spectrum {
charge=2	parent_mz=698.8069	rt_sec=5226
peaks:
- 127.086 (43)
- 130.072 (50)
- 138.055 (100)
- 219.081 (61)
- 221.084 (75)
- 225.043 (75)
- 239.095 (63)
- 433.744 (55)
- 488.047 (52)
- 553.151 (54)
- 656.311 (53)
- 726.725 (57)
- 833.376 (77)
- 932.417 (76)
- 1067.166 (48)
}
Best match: AM(ox)VM(ox)VNNEEEAK
Chance of being right: 90%
Modifications: oxidation on M2 and oxidation on M4; Monoisotopic mass: 1395.6010 Da; Precursor error: -1.3 ppm; Bonds covered: 3 of 11; Measured neutral mass: 1395.599 Da
Explained peaks:
b2: 219.08
y7: 833.38
y8: 932.42

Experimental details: The study profiles the whole proteomes of 7 Helicobacter pylori strains by LC-MS/MS. It searches the data against a non-redundant tryptic peptide database built from 52 sequenced H. pylori genomes, so that strains without a sequenced genome can also be analysed. Strains are clustered by proteome profile and compared with genome-based clustering, and phosphorylation sites are identified. enzyme=trypsin.